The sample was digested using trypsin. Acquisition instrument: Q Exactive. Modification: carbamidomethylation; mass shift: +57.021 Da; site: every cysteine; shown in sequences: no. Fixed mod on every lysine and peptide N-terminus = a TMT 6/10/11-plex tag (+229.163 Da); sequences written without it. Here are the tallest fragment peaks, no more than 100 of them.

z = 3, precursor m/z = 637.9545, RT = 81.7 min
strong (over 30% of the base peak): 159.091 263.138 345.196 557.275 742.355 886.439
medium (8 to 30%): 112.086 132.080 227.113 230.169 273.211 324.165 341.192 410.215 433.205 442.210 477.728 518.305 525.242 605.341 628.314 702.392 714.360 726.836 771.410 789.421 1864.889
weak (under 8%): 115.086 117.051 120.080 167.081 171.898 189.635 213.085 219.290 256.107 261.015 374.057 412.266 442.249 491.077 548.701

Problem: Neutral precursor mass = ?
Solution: Applying (m/z − 1.00728) × 3 yields 1910.842 Da.

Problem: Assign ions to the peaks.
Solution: 112.086 is Imm-R-NH3, 120.080 is Imm-F, 159.091 is Imm-W, 213.085 is PD internal, 230.169 is whole tag, 263.138 is y(2), 341.192 is PSR internal, 345.196 is b(1), 442.249 is b(2), 518.305 is y(4), 557.275 is b(3), 605.341 is y(5), 628.314 is b(4), 702.392 is y(6), 714.360 is a(5), 726.836 is b(11)-H3PO4++, 742.355 is b(5), 771.410 is y(7)-H3PO4, 886.439 is y(8)-H3PO4

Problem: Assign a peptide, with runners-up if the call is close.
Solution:
* DPDANWDS(ph)PSRVPF (firm, 99%)

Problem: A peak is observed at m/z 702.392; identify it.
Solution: It is y(6) at m/z 702.392: the last 6 residues (PSRVPF), charge 1+.

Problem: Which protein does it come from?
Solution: AF4/FMR2 family member 4 (AFF4, Q9UHB7), residues 215 to 228.

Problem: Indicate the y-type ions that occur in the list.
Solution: y2, y4, y5 and y6.